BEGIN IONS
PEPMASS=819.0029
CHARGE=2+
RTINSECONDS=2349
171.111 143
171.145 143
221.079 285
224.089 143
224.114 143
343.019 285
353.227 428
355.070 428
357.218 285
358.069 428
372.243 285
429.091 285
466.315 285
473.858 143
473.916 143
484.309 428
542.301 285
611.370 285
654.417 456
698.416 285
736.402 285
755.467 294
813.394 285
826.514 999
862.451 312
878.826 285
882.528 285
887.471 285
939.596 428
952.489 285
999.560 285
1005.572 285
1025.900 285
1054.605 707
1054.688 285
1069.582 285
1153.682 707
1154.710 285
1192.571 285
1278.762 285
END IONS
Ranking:
1. LLGSIVDLATPLGVLR (0.90)
Mods: none
Elemental formula: C75H133N19O21
Calculated mass: 1635.9923 Da
Precursor error: -0.7 ppm
Intensity explained: 35%
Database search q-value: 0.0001
Fragment matches: 654.42 (y(6)), 755.47 (y(7)), 826.51 (y(8)), 939.60 (y(9)), 1054.61 (y(10)), 1153.68 (y(11)), 484.31 (b(5)), 698.42 (b(7)), 882.53 (b(9))

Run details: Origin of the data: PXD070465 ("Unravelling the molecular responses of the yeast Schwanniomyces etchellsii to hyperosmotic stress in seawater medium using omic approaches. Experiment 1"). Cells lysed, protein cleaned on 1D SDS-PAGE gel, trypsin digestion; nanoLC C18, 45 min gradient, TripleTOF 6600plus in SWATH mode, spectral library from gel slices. The sample: organism: Schwanniomyces etchellsii; strain: CECT 11406; material: yeast cells. The proteins were cleaved with trypsin. The measurements were made on TripleTOF 6600+.